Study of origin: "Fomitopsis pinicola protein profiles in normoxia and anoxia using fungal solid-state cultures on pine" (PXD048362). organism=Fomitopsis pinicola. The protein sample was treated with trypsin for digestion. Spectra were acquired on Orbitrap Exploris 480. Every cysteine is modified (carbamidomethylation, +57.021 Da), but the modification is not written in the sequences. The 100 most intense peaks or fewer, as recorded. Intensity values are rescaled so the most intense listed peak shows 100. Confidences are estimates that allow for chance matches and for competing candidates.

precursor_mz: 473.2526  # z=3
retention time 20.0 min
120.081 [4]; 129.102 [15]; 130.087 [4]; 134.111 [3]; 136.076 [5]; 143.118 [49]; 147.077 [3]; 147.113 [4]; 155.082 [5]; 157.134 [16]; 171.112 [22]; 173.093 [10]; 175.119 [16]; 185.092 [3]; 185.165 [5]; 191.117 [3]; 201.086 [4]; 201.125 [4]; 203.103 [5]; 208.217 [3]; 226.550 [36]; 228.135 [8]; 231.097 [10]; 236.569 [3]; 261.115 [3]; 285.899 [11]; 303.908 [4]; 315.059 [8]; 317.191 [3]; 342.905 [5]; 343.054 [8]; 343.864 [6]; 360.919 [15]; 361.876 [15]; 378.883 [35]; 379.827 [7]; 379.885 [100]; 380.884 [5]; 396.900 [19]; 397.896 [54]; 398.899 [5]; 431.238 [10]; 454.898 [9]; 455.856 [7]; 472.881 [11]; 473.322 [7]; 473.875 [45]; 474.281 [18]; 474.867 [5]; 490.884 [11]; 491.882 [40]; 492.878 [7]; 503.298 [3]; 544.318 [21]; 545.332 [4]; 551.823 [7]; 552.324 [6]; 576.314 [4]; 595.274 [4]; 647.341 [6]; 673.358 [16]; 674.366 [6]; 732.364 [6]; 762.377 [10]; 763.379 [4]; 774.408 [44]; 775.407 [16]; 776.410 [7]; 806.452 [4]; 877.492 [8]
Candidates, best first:
* AEDPKAFGEAVKR (high, 90%)
Calculated monoisotopic mass: 1416.7361 Da
Explained intensity: 7%
Protein: Dihydroxyacetone kinase (FOMPIDRAFT_1023465, S8FHL0)
Protein positions: 387-399
Measured neutral mass: 1416.736 Da
Order not fixed by the main ion series: A1-E2, F7-K12
Identified fragments:
m/z 175.12: y(1)+
m/z 806.45: y(7)+
m/z 877.49: y(8)+
m/z 503.30: y(9)++
m/z 551.82: y(10)++
m/z 201.09: b(2)+
m/z 595.27: b(6)-NH3+
m/z 173.09: a(2)+
m/z 120.08: immonium F
m/z 552.32: y(10)++ isotope